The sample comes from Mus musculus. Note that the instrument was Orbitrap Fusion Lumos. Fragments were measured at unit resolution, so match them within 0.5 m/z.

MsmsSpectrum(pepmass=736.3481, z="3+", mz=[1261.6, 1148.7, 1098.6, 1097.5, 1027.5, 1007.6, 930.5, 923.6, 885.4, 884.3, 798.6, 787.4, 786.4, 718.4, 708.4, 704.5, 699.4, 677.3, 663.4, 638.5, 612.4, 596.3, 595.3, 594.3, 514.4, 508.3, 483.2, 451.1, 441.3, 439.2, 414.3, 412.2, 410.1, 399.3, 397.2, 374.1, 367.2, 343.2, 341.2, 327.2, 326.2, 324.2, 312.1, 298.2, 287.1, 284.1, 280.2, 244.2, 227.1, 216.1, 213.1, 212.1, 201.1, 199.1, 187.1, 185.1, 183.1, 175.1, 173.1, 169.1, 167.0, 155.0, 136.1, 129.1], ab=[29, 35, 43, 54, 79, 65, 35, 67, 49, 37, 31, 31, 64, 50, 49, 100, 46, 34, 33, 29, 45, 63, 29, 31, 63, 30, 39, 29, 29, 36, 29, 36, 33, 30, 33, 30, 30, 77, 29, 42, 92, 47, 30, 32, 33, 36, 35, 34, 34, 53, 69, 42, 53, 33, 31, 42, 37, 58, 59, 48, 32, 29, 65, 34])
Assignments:
y1	175.1
b2	216.1
b3	287.1
y3	343.2
b4-17	367.2
y7^2	399.3
y4-98	412.2
y5-98	483.2
b6 or y6-98	612.4
y7-98	699.4
y8-98	786.4
y8-98+i	787.4
y15^2	798.6
y8	884.3
y9-98	885.4
Possible peptides:
  SQAPLDLSLSPDVSSEAS(ph)PAR 0.98
Modified residues: phosphorylation on S18; Formula: C89H148N25O38P; Backbone bonds with an ion: 7 of 20; Protein: Pecanex-like protein 3 (Pcnx3, Q8VI59); Organism: Mus musculus; Order taken from the database: S1-Q2, P4-D6, L7-V13, S15-S18, P19-A20